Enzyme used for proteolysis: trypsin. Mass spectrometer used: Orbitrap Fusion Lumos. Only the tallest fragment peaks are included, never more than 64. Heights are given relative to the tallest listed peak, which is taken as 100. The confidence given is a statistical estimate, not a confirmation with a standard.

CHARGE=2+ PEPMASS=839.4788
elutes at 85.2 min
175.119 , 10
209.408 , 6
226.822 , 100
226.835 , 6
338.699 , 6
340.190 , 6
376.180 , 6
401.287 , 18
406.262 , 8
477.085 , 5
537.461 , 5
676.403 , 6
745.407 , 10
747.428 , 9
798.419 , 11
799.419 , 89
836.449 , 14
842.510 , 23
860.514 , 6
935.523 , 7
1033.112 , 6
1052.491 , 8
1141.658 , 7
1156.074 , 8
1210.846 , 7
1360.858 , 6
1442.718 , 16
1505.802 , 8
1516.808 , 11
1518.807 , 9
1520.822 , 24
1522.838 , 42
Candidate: (+304.21)-TMALDVAGVDILR (very strong)
Mods: a TMTpro tag on the N-terminus
Formula: C67[13C]7H129N17[15N]2O22S
Calculated monoisotopic mass: 1676.9456 Da
Precursor mass error: -1.5 ppm
Cleavages seen: 6 of 12
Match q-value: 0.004
Precursor neutral mass: 1676.943 Da
Stretches of unproven order: A3-D5, A7-D10
Peak identities: y1 175.119; y3 401.287; b1 406.262; b5 836.449; y8 842.510; b6 935.523; y11 1141.658